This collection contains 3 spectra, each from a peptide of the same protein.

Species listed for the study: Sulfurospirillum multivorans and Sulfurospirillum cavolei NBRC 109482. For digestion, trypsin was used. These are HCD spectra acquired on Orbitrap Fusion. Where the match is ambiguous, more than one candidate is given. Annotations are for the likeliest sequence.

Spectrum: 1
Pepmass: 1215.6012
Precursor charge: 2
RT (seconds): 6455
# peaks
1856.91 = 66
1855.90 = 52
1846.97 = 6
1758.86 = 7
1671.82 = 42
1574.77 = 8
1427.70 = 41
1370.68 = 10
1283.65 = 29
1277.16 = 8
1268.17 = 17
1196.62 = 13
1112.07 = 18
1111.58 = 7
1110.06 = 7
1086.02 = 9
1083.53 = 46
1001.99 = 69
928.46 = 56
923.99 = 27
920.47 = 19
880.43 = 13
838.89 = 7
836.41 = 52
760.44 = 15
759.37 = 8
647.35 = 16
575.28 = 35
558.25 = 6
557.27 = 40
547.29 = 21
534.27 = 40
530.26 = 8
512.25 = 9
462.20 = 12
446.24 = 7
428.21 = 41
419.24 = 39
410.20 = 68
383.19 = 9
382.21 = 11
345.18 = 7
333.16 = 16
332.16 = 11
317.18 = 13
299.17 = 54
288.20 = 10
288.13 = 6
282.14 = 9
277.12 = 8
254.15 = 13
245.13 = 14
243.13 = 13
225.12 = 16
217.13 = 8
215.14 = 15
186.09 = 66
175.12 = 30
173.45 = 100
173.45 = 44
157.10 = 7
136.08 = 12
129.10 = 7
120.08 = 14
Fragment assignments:
* 120.08 = immonium F
* 136.08 = immonium Y
* 175.12 = y1
* 186.09 = GQ internal
* 215.14 = a2
* 217.13 = FP-CO internal
* 225.12 = b2-H2O
* 243.13 = b2
* 245.13 = FP internal
* 282.14 = b3-H2O
* 288.20 = y2
* 299.17 = LGQ internal
* 332.16 = FPS internal
* 333.16 = GQF internal
* 410.20 = b4-H2O
* 419.24 = y3
* 428.21 = b4
* 446.24 = LGQF internal
* 534.27 = y4
* 547.29 = a5
* 557.27 = b5-H2O
* 558.25 = b5-NH3
* 575.28 = b5
* 647.35 = y5
* 759.37 = b7
* 760.44 = y6
* 836.41 = y14(2+)
* 920.47 = y7
* 928.46 = y16(2+)
* 1001.99 = y17(2+)
* 1083.53 = y8
* 1086.02 = y19-NH3(2+)
* 1196.62 = y9
* 1283.65 = y10
* 1370.68 = y11
* 1427.70 = y12
* 1574.77 = y13
* 1671.82 = y14
* 1758.86 = y15
* 1855.90 = y16
* 1856.91 = y16 M+1
Proposed peptide: ELGQFPSPFGSSIYC(+57.02)LIDMLR [99%]

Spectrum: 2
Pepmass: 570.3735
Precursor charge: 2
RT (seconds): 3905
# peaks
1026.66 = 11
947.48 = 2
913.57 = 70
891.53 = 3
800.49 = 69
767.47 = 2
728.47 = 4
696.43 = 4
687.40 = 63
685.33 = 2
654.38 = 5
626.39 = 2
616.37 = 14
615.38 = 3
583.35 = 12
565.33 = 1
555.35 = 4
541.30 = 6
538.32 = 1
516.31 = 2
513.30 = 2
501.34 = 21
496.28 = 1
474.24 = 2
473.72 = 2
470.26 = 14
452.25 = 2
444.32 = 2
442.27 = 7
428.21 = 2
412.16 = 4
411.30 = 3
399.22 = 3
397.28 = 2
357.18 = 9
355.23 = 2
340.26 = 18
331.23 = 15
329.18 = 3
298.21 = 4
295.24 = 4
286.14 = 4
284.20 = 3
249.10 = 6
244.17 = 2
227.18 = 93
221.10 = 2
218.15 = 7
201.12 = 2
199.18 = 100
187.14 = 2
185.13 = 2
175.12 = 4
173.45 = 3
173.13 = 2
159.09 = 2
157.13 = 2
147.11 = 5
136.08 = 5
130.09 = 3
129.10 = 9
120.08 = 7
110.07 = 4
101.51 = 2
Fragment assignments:
* 129.10 = y1-H2O
* 130.09 = y1-NH3
* 147.11 = y1
* 157.13 = IA-CO internal
* 185.13 = IA internal
* 199.18 = a2
* 201.12 = y2-NH3
* 218.15 = y2
* 227.18 = b2
* 284.20 = GIL internal
* 286.14 = DGI internal
* 298.21 = IIA internal
* 331.23 = y3
* 340.26 = b3
* 355.23 = GILA internal
* 357.18 = IADG internal
* 399.22 = DGIL internal
* 411.30 = LIIA internal
* 444.32 = y4
* 501.34 = y5
* 616.37 = y6
* 687.40 = y7
* 696.43 = b7
* 800.49 = y8
* 913.57 = y9
* 1026.66 = y10
Proposed peptide: ILIIADGILAK [99%]

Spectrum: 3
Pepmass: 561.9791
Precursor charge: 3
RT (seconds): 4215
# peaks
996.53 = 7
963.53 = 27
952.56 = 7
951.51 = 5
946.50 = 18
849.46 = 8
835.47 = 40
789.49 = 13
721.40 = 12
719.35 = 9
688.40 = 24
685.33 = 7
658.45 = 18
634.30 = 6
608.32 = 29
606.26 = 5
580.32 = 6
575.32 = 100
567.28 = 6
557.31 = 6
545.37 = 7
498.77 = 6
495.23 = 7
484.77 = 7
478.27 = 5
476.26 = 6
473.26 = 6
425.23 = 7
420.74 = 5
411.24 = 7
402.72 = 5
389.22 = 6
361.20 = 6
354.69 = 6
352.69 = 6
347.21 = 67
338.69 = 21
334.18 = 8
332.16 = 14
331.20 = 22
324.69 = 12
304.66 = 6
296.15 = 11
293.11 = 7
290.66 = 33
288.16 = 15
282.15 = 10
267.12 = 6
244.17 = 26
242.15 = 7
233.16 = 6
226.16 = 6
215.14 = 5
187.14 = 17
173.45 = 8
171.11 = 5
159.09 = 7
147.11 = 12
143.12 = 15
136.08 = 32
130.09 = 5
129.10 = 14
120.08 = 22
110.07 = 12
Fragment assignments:
* 110.07 = immonium H
* 120.08 = immonium F
* 129.10 = y1-H2O
* 130.09 = y1-NH3
* 147.11 = y1
* 226.16 = y2-H2O
* 242.15 = LQ internal
* 244.17 = y2
* 288.16 = y5(2+)
* 296.15 = b5-NH3(2+)
* 304.66 = b5(2+)
* 331.20 = y3
* 332.16 = PFS internal
* 352.69 = b6-NH3(2+)
* 361.20 = b6(2+)
* 389.22 = LQF internal
* 425.23 = b7(2+)
* 473.26 = y8-H2O(2+)
* 478.27 = y4
* 495.23 = b4
* 498.77 = b8(2+)
* 557.31 = y5-H2O
* 575.32 = y5
* 580.32 = a5
* 608.32 = b5
* 688.40 = y6
* 721.40 = b6
* 835.47 = y7
* 849.46 = b7
* 946.50 = y8-NH3
* 963.53 = y8
* 996.53 = b8
Proposed peptide: HKDNILQFLPFSPK [99%]
Probably mixed in: GLYMLATIIK/2 at m/z 561.83, with b2 171.11, b3 334.18, y5 545.37, y6 658.45, y7 789.49, y8 952.56

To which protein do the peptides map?
RCK C-terminal domain-containing protein (SMUL_1690, A0AA86ALR8, Sulfurospirillum multivorans).

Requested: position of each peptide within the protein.
ILIIADGILAK (4-14), ELGQFPSPFGSSIYCLIDMLR (216-236), HKDNILQFLPFSPK (421-434).

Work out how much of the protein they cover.
Of 467 residues, they cover 46 (10%).